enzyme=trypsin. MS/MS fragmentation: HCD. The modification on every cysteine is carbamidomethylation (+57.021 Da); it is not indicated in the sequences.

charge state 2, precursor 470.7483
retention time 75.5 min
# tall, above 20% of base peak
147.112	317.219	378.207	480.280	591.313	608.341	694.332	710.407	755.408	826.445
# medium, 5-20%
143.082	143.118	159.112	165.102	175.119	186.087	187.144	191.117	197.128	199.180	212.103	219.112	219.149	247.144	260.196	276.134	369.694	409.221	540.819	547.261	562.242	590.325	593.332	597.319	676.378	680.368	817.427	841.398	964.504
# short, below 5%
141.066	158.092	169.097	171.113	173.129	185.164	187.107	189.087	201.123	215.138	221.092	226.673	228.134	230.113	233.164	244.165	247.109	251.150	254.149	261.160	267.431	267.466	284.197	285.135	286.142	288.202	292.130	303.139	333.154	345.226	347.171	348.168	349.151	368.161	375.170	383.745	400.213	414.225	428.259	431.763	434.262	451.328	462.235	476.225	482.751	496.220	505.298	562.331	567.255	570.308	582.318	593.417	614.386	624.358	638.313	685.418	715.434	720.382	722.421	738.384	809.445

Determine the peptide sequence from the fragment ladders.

The precursor at m/z 470.7483, charge 2+, has a neutral mass of 939.482 Da.

Take water plus a proton (19.018) as the start and read the y series from the C-terminus:
y1 147.112: +128.094 = K
y2 260.196: +113.084 = L/I
y3 317.219: +57.023 = G
y4 480.280: +163.061 = Y
y5 608.341: +128.061 = Q
y6 755.408: +147.067 = F
y7 826.445: +71.037 = A
The gap from the last y ion to the whole peptide (MH+) is 114.04, which corresponds to tentatively N, or G + G

b-ion series, N-terminus onward, starting at 1.007 (a proton):
b2 186.087: +185.080 = perhaps A + N, or G + Q (order unknown)
b3 333.154: +147.067 = F

Partial sequence: <gap 114.04>AFQYGLK. Read L as L or I.

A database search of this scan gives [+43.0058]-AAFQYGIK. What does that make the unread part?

[+43.0058]-A accounts for the 114.04 gap (calc. 114.043).
The peptide's calculated mass is 939.481 Da.

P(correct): 99%
Annotated peaks: 143.118 (internal GI-CO), 147.112 (y1+), 158.092 (a2+), 171.113 (internal GI), 186.087 (b2+), 191.117 (internal AF-CO), 219.112 (internal AF), 221.092 (internal YG), 260.196 (y2+), 276.134 (internal FQ), 292.130 (internal QY), 317.219 (y3+), 333.154 (b3+), 347.171 (internal AFQ), 349.151 (internal QYG), 369.694 (y6-NH3++), 378.207 (y6++), 462.235 (parent-NH3++), 480.280 (y4+), 496.220 (internal FQYG), 591.313 (y5-NH3+), 608.341 (y5+), 738.384 (y6-NH3+), 755.408 (y6+), 826.445 (y7+)